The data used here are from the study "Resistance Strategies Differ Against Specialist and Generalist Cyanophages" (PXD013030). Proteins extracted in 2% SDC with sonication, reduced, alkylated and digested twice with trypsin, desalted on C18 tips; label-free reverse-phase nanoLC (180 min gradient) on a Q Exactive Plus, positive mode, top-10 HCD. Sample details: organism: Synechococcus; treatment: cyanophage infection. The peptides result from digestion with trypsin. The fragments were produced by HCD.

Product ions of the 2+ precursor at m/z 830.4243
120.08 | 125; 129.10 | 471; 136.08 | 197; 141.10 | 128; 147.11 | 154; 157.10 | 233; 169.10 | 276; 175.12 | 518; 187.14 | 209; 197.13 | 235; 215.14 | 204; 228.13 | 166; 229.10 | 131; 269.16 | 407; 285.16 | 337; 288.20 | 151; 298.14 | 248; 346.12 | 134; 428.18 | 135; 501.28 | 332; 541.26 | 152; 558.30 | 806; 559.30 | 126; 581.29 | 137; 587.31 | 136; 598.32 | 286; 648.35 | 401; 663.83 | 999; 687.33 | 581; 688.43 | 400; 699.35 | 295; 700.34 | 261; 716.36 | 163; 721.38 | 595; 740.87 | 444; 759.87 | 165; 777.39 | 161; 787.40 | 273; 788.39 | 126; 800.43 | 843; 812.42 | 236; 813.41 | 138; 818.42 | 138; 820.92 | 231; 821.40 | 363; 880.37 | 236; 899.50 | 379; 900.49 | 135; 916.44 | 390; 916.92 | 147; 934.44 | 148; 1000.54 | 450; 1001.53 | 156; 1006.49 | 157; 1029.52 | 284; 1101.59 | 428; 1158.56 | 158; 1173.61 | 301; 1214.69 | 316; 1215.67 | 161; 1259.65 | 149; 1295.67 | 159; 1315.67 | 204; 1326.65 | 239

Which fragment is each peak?
  175.12 y1
  187.14 a2
  197.13 b2-H2O
  215.14 b2
  298.14 int EPA
  541.26 b6-H2O
  558.30 y5
  687.33 y6
  800.43 y7
  899.50 y8
  1000.54 y9
  1101.59 y10
  1259.65 y12

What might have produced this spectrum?
LTADGTTTVIEPAQSR 90%

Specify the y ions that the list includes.
y1, y5, y6, y7, y8, y9, y10 and y12.

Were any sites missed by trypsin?
No site was missed.

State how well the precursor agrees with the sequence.
By calculation the m/z is 830.4310, which means an error of -8.1 ppm.